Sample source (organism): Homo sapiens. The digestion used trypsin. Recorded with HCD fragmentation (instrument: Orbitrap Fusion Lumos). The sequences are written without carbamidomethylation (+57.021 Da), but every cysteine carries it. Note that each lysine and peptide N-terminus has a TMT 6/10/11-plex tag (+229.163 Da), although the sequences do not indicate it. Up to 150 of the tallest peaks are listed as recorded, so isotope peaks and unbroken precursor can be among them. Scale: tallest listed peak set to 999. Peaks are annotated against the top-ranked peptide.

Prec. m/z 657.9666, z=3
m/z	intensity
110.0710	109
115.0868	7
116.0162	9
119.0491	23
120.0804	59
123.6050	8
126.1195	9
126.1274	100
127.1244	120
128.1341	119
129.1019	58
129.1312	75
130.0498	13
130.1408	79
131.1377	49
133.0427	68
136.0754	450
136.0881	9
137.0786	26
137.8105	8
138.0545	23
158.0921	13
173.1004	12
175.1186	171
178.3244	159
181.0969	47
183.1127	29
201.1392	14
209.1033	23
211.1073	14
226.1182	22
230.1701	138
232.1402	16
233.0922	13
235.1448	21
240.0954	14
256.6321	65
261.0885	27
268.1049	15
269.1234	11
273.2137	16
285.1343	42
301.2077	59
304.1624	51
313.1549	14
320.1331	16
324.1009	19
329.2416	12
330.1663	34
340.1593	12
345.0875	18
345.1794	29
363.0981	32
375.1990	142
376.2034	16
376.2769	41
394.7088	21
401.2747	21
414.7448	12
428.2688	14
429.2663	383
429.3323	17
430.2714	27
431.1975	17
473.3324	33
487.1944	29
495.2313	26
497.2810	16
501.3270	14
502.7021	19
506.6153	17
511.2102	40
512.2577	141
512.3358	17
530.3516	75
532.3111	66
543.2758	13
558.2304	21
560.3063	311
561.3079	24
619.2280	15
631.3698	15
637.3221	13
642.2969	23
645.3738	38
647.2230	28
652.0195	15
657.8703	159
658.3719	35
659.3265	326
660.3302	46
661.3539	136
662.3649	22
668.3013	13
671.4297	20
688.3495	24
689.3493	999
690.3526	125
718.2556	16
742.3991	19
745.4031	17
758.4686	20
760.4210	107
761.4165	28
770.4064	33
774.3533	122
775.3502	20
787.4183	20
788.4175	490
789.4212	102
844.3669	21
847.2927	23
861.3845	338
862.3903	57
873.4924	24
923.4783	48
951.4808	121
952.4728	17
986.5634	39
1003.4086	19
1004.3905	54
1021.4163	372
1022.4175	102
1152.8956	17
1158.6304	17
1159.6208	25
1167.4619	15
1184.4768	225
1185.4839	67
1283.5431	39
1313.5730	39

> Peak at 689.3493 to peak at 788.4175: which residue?
Gap 99.0682: valine (V), residue mass 99.0684.

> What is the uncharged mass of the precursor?
It is 1970.878 Da, since (m/z − 1.00728) × 3 gives that value.

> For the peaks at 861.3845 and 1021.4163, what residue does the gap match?
That is a gap of 160.0318, so it matches cysteine (C) with carbamidomethylation (residue mass 160.0306).

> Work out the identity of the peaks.
y(1)+ (175.1186) | y(2)+ (304.1624) | y(3)+ (375.1990) | y(4)+ (512.2577) | y(4)++ (256.6321) | y(5)++ (330.1663) | y(6)+ (774.3533) | y(7)+ (861.3845) | y(7)++ (431.1975) | y(8)+ (1021.4163) | y(8)++ (511.2102) | y(9)+ (1184.4768) | y(10)+ (1283.5431) | b(1)+ (301.2077) | b(2)+ (429.2663) | b(3)+ (560.3063) | b(4)+ (689.3493) | b(5)+ (788.4175) | b(6)+ (951.4808) | b(9)+ (1313.5730) | y(1)-NH3+ (158.0921) | y(4)-NH3+ (495.2313) | y(5)-NH3+ (642.2969) | y(8)-H2O+ (1003.4086) | y(8)-NH3+ (1004.3905) | y(8)-NH3++ (502.7021) | y(9)-NH3+ (1167.4619) | b(3)-NH3+ (543.2758) | b(5)-H2O+ (770.4064) | a(1)+ (273.2137) | a(2)+ (401.2747) | a(3)+ (532.3111) | a(4)+ (661.3539) | a(5)+ (760.4210) | int(HA) (209.1033) | int(ME) (261.0885) | int(FH) (285.1343) | int(YC) (324.1009) | int(CSD-H2O) (345.0875) | int(CSD) (363.0981) | int(SDFH) (487.1944) | imm. H (110.0710) | imm. F (120.0804) | imm. C(cam) (133.0427) | imm. Y (136.0754) | intact tag (230.1701) | tag reporter (126.1195) | tag reporter (126.1274) | tag reporter (127.1244) | tag reporter (128.1341) | tag reporter (129.1312) | tag reporter (130.1408) | tag reporter (131.1377) | imm. Y isotope (137.0786) | y(3)+ isotope (376.2034) | b(2)+ isotope (430.2714) | b(3)+ isotope (561.3079) | b(4)+ isotope (690.3526) | y(6)+ isotope (775.3502) | b(5)+ isotope (789.4212) | y(7)+ isotope (862.3903) | y(8)+ isotope (1022.4175) | y(9)+ isotope (1185.4839)

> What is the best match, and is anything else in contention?
  AQMEVYCSDFHAER, very strong, 99%